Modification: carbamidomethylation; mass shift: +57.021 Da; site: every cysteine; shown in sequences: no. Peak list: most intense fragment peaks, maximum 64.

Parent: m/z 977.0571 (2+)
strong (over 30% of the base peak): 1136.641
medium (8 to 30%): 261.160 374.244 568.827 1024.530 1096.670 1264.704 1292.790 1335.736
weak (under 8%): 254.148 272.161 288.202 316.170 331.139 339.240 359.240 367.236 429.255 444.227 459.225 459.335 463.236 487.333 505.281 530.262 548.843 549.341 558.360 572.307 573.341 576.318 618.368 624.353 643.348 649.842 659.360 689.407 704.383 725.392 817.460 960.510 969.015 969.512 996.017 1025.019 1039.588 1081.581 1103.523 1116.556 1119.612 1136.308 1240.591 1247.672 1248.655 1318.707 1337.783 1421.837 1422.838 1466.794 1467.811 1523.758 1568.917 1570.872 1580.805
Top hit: LFLLMAQPPQENVLALR
Certainty: firm
PTMs: none
Theoretical neutral mass: 1952.0917 Da
Precursor error: +4.0 ppm
Intensity explained: 60%
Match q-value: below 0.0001
Protein: Polyketide synthase (MXAN_4297, Q1D4F1)
Precursor neutral mass: 1952.100 Da
Order not shown by the fragments: L1-F2, P9-L14, L16-R17
Fragment ions:
261.160: b2
288.202: y2
316.170: int LMA
359.240: y3
374.244: b3
429.255: int LLMA
444.227: int LMAQ
459.335: a4
487.333: b4
505.281: int FLLM
568.827: y10^2
618.368: b5
659.360: y12-H2O^2
689.407: b6
817.460: b7
1039.588: y9
1119.612: y10-NH3
1136.641: y10
1247.672: y11-NH3
1264.704: y11
1318.707: y12-NH3
1335.736: y12
1466.794: y13

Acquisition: The sample derives from Myxococcus xanthus. Sample conditions: material: cells; treatment: biotin 100 µM and cephalexin 35 µg/ml; time: 4 h; medium: 1% CTT liquid medium; extract: streptavidin enrichment of biotinylated proteins, on-bead tryptic digest. The proteins had been digested by trypsin. Instrument = Orbitrap Exploris 480; fragmentation = HCD.